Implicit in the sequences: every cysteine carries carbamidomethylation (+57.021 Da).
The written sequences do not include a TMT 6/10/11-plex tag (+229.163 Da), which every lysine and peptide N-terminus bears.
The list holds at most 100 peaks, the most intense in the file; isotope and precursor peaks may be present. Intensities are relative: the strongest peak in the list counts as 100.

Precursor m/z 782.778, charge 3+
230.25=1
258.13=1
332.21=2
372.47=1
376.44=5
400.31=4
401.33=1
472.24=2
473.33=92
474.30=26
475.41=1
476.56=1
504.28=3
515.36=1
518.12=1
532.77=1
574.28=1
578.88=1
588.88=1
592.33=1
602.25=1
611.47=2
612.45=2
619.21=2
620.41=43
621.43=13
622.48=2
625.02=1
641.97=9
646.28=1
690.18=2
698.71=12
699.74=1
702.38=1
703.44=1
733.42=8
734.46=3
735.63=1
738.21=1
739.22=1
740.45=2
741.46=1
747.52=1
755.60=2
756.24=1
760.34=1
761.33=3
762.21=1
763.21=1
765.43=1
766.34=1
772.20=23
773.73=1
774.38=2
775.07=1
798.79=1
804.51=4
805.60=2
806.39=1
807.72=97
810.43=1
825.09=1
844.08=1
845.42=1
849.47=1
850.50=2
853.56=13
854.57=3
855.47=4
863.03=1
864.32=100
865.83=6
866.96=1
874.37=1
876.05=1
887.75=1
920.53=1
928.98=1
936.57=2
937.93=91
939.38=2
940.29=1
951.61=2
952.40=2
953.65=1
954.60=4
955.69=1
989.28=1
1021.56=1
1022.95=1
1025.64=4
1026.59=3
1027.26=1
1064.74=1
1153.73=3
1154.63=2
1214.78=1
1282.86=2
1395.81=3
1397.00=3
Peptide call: GLPQDITAQEIM(ox)ALFPK (confidence 0.99)
Modified residues: oxidation on M12
Formula: C101[13C]8H178N22[15N]2O30S
Calculated mass: 2345.3071 Da
Explained intensity: 86%
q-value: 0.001
Neutral mass: 2345.312 Da
Peak annotations: 376.44: y1, 400.31: b2, 401.33: b2 isotope, 473.33: y2, 474.30: y2 isotope, 504.28: b8-H2O^2, 620.41: y3, 621.43: y3 isotope, 641.97: b10^2, 698.71: b11^2, 733.42: y4, 734.46: y4 isotope, 772.20: b12^2, 804.51: y5, 805.60: y5 isotope, 807.72: b13^2, 853.56: b6, 854.57: b6 isotope, 864.32: b14^2, 936.57: b7-H2O, 937.93: b15^2, 951.61: y6, 954.60: b7, 955.69: b7 isotope, 1025.64: b8, 1026.59: b8 isotope, 1153.73: b9, 1154.63: b9 isotope, 1395.81: b11, 1397.00: b11 isotope

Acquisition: The specimen is from Paratrimastix pyriformis. Experimental condition: material: cells; tmt channels: differential centrifugation subcellular fractions (LOPIT). Protease used: trypsin. Note that the data were acquired on Orbitrap Fusion with CID fragmentation. MS2 resolution: low (0.5 m/z tolerance).